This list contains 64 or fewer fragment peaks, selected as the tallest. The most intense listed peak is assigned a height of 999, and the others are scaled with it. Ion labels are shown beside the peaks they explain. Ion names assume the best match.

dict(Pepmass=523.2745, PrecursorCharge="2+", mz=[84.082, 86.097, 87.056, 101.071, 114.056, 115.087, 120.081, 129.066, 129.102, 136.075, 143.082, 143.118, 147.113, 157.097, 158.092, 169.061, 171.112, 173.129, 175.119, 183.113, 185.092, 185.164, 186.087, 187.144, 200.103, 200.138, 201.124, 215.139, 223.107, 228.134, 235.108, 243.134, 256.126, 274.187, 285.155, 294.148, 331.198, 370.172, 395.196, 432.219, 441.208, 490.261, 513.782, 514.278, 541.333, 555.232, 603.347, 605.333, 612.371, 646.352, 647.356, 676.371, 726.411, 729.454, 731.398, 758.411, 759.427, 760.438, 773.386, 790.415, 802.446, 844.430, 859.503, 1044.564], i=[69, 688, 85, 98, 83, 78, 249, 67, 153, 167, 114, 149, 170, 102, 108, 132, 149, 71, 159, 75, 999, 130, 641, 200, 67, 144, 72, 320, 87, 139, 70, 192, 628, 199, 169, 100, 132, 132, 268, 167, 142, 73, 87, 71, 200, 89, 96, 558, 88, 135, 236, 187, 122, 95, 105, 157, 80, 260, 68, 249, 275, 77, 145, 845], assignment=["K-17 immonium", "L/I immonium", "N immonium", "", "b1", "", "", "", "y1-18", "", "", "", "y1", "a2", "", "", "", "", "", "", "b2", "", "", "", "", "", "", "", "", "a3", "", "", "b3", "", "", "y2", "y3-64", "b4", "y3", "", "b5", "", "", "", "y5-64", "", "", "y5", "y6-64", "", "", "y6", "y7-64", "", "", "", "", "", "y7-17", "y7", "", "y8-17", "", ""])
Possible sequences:
* [+42.0106]-AAANAPITM[+15.9949]K | 90%
Modified residues: acetylation on the N-terminus and oxidation on M9
Calculated monoisotopic mass: 1044.5274 Da
Precursor error: +6.8 ppm
Matched intensity: 44%
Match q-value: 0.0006
From protein: Clathrin heavy chain 2 (CHC2, Q0WLB5)
Location: 2-11
Protein's organism: Arabidopsis thaliana
Neutral mass: 1044.534 Da

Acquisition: The biological material was derived from Arabidopsis thaliana. Recorded for this sample: strain: Col-0; material: root; treatment: biotin 150 µM, 1 h; extract: streptavidin pull-down of biotinylated proteins. The peptides come from proteins digested with trypsin. Acquisition was done on Q Exactive HF. Where isotope peaks gave a fragment's charge, it was converted to its singly charged m/z.